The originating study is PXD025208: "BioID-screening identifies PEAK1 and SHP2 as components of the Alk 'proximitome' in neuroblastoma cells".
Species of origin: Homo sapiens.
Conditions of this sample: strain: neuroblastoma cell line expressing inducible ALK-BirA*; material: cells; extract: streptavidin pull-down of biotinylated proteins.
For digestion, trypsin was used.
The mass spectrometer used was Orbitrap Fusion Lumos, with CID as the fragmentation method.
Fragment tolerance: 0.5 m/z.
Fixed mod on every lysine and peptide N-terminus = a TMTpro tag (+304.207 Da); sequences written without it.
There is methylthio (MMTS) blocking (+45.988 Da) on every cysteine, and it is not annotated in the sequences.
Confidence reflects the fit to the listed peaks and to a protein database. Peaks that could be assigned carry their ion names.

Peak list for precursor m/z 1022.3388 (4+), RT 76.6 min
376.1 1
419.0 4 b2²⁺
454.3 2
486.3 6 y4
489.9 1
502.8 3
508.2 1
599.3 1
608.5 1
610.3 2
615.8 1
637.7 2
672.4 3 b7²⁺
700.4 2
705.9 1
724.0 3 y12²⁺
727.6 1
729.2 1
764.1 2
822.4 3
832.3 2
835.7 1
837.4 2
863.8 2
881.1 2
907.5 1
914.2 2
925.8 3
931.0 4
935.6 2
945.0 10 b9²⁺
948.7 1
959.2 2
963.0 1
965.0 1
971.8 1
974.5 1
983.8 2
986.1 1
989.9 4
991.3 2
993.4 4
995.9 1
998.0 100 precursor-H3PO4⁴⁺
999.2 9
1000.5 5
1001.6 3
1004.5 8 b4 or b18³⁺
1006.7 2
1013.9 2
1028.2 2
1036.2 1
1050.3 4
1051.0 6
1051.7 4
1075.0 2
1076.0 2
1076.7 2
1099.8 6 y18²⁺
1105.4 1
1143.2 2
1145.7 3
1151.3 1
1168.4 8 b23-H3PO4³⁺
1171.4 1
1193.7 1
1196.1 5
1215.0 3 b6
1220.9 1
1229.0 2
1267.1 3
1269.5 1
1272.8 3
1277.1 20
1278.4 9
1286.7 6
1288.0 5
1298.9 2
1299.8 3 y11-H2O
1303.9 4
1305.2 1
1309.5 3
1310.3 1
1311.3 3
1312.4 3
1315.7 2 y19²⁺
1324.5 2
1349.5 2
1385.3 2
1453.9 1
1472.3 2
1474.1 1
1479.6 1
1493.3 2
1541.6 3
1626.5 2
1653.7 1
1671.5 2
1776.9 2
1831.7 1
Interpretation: VKPAPLEIKPLPEWEELQAPVRS(ph)PITR (confidence 0.95)
Share of listed intensity explained: 42%
Protein match: GRB2-associated-binding protein 1 (GAB1, Q13480)
Species: Homo sapiens